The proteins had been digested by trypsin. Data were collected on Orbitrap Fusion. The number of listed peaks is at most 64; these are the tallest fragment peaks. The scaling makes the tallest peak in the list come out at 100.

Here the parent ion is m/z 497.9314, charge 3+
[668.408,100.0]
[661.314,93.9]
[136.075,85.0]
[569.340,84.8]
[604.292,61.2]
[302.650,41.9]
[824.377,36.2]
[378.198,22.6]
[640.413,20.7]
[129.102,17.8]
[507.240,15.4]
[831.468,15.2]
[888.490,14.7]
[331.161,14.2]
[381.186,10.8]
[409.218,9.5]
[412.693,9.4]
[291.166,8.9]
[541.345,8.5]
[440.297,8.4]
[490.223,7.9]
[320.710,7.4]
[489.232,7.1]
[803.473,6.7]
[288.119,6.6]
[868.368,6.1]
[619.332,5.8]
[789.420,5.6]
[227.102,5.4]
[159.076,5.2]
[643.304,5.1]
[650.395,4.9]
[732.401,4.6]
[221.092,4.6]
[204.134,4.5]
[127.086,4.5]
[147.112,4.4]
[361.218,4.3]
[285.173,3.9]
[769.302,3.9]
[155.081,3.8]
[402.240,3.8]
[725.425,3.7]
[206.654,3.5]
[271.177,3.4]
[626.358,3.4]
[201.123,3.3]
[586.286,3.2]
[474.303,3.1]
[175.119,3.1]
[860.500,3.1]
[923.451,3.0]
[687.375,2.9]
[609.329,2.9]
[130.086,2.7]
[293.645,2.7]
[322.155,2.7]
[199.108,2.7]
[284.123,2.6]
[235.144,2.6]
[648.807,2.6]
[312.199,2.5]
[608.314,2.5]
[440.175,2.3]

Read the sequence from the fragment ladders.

Precursor m/z 497.9314, charge 3+, neutral mass 1490.772 Da.

The y ions, taken from the C-terminus, build up from water plus a proton (19.018):
y1 147.112: +128.094 = K
y2 204.134: +57.022 = G
y3 291.166: +87.032 = S
y4 378.198: +87.032 = S
y5 507.240: +129.042 = E
y6 604.292: +97.052 = P
y7 661.314: +57.022 = G
y8 824.377: +163.063 = Y
y9 923.451: +99.074 = V
Intact peptide (MH+) less the final y ion: 568.33 = an unresolved gap

With a proton (1.007) as the starting point, the b ladder from the N-terminus reads:
b ion 440.297: +439.290 = an unresolved gap
b ion 569.340: +129.043 = E
b ion 668.408: +99.068 = V
b ion 831.468: +163.060 = Y
b ion 888.490: +57.022 = G

The steps fix <439.290>EVYGPESSGK, where a mass stands for residues that they leave open.

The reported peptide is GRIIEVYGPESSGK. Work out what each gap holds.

439.290 = GRII (calculated 439.291)
Calculated mass 1490.773 Da; observed 1490.772 Da.

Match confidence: high
Marked peaks: 127.09 -> internal-GP-CO; 129.10 -> y1-H2O; 130.09 -> y1-NH3; 136.08 -> imm Y; 147.11 -> y1; 155.08 -> internal-GP; 199.11 -> internal-PE-CO; 204.13 -> y2; 221.09 -> internal-YG; 227.10 -> internal-PE; 284.12 -> internal-GPE; 285.17 -> b5^2; 291.17 -> y3; 293.65 -> y6-H2O^2; 302.65 -> y6^2; 322.16 -> y7-H2O^2; 331.16 -> y7^2; 378.20 -> y4; 412.69 -> y8^2; 440.30 -> b4; 489.23 -> y5-H2O; 507.24 -> y5; 541.35 -> a5; 569.34 -> b5; 586.29 -> y6-H2O; 604.29 -> y6; 640.41 -> a6; 643.30 -> y7-H2O; 650.40 -> b6-H2O; 661.31 -> y7; 668.41 -> b6; 803.47 -> a7; 824.38 -> y8; 831.47 -> b7; 860.50 -> a8; 888.49 -> b8; 923.45 -> y9